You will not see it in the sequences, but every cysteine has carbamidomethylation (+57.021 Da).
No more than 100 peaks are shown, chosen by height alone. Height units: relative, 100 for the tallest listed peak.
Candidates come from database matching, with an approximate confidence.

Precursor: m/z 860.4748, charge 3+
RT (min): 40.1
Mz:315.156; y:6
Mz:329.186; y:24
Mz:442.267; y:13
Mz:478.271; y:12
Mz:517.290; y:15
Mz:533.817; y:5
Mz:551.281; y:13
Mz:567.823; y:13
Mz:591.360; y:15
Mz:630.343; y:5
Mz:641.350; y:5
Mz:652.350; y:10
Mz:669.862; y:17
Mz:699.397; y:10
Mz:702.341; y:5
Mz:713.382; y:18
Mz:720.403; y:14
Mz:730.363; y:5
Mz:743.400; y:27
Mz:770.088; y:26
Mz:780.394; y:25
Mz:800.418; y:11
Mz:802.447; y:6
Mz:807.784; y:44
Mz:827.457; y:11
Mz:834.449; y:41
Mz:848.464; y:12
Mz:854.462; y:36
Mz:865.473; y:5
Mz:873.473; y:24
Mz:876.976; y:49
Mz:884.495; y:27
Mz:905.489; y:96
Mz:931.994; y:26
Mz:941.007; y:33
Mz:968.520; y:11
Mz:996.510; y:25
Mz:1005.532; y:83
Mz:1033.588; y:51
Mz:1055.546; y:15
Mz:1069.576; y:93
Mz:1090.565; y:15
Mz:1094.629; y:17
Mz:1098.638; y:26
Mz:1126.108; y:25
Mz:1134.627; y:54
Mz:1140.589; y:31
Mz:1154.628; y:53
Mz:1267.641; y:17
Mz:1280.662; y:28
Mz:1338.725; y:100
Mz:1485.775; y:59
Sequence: SALGLKEQGPLFGFTKANELFVGR
Reliability: 0.99
Modifications: none; Chemical formula: C119H187N31O33; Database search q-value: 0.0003; Order not shown by the fragments: S1-A2, P10-L11, F21-R24
Fragment ions: {"329.186": "b4", "442.267": "b5", "478.271": "y4", "517.290": "y9²⁺", "567.823": "y10²⁺", "591.360": "y5", "641.350": "y11²⁺", "669.862": "y12²⁺", "699.397": "b7", "720.403": "y6", "743.400": "y13²⁺", "770.088": "y21³⁺", "807.784": "y22³⁺", "827.457": "b8", "834.449": "y7", "848.464": "y15²⁺", "854.462": "precursor-H2O³⁺", "873.473": "b17²⁺", "876.976": "y16²⁺", "884.495": "b9", "905.489": "y8", "931.994": "y17-H2O²⁺", "941.007": "y17²⁺", "996.510": "y18-H2O²⁺", "1005.532": "y18²⁺", "1033.588": "y9", "1069.576": "y19²⁺", "1094.629": "b11", "1126.108": "y20²⁺", "1134.627": "y10", "1154.628": "y21²⁺", "1338.725": "y12", "1485.775": "y13"}

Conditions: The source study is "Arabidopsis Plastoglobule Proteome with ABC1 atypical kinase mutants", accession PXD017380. Sampled organism(s): Arabidopsis thaliana. Sample conditions: strain: Col-0; time: 2.5 weeks growth; medium: soil, 16 hour photoperiod. Proteolytic enzyme: trypsin. Note that the instrument was Q Exactive.